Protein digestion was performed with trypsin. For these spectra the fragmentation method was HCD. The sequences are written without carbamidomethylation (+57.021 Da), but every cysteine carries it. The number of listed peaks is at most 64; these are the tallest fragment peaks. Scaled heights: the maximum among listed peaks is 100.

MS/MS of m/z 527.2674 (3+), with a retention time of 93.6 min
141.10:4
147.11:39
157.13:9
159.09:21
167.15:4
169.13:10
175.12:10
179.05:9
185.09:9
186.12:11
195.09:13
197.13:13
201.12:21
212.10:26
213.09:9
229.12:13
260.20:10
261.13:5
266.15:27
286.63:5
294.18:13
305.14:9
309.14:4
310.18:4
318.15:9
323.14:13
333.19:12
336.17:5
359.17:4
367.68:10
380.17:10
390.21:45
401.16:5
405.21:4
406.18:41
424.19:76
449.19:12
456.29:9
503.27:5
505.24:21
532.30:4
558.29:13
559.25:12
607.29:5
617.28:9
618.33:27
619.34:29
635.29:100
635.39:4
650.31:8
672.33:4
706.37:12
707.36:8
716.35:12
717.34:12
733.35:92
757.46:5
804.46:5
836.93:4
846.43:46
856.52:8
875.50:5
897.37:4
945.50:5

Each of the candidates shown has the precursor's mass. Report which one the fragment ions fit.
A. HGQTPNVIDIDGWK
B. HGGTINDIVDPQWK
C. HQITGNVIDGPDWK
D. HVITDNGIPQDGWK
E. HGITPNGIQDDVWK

HGQTPNVIDIDGWK, option A.

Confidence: very strong
Annotation: [(147.11, "y1"), (159.09, "immonium W"), (195.09, "b2"), (201.12, "internal-ID-CO"), (212.10, "internal-PN"), (229.12, "internal-ID"), (261.13, "b5(2+)"), (305.14, "b3-H2O"), (309.14, "b6-H2O(2+)"), (318.15, "b6(2+)"), (323.14, "b3"), (333.19, "y2"), (359.17, "b7-NH3(2+)"), (367.68, "b7(2+)"), (390.21, "y3"), (401.16, "internal-DIDG"), (406.18, "b4-H2O"), (424.19, "b4"), (505.24, "y4"), (607.29, "a6"), (617.28, "b6-H2O"), (618.33, "y5"), (635.29, "b6"), (716.35, "b7-H2O"), (717.34, "b13(2+)"), (733.35, "y6"), (846.43, "y7"), (945.50, "y8")]